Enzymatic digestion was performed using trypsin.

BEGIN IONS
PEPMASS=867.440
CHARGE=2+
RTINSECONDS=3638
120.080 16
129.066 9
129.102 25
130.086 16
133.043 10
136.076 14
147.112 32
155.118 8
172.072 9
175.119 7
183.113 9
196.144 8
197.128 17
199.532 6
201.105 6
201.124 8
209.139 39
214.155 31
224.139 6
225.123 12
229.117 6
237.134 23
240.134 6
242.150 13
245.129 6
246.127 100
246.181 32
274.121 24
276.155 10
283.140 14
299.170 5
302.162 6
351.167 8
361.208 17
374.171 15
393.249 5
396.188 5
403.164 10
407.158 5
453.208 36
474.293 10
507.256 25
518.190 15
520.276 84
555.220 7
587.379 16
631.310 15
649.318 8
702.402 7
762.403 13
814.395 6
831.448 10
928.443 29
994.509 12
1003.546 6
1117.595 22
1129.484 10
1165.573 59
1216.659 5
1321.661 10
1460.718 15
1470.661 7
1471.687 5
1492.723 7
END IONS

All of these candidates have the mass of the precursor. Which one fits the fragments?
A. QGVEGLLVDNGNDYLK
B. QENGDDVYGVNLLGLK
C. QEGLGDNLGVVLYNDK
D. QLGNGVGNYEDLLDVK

Option D.

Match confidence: 99%
Ions assigned: 129.10 -> y1-H2O | 130.09 -> y1-NH3 | 136.08 -> Imm-Y | 147.11 -> y1 | 214.16 -> a2 | 224.14 -> b2-H2O | 225.12 -> b2-NH3 | 242.15 -> b2 | 246.18 -> y2 | 299.17 -> b3 | 361.21 -> y3 | 396.19 -> b4-NH3 | 407.16 -> NYE internal | 453.21 -> b5-NH3 | 474.29 -> y4 | 587.38 -> y5 | 702.40 -> y6 | 831.45 -> y7 | 994.51 -> y8 | 1129.48 -> b11-H2O | 1165.57 -> y10 | 1321.66 -> y12 | 1492.72 -> y14